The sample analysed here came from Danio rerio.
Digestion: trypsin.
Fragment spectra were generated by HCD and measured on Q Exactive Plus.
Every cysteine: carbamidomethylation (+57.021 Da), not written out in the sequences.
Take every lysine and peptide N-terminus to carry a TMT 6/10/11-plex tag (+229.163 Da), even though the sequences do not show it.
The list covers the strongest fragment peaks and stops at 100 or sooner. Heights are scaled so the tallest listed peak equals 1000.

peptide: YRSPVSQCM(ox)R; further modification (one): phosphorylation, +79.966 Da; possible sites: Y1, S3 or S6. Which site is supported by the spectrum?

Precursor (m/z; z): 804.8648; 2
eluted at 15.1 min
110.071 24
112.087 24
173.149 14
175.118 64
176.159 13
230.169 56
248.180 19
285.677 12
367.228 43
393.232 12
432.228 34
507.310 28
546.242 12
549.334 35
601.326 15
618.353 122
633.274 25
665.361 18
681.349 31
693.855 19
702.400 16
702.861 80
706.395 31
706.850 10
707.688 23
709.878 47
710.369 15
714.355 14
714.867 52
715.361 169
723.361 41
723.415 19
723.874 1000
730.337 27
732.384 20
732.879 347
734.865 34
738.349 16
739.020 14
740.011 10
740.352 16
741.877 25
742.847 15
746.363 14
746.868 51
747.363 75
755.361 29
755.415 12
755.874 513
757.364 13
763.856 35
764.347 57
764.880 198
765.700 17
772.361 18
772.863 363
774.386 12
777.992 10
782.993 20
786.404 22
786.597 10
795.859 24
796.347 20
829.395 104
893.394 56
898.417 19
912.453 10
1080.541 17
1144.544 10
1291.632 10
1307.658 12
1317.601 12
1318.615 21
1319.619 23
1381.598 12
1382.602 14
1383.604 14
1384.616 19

The observation of b1 at 393.232 and b2 at 549.334 is consistent with S3 and inconsistent with Y1. The signal assigned to y7 at 893.394 and b5 at 912.453 is compatible with S3 and not with S6. YRS(ph)PVSQCM(ox)R, modified at S3.

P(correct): 0.99
Peak labels: imm. R-NH3 = 112.087, y1 = 175.118, whole tag = 230.169, b1 = 393.232, y4-CH4SO = 546.242, b2 = 549.334, b3-H3PO4 = 618.353, y5-CH4SO = 633.274, prec-H3PO4++ = 755.874, prec-CH4SO++ = 772.863, prec-H2O++ = 795.859, y6 = 796.347, y7-CH4SO = 829.395, y7 = 893.394, b5 = 912.453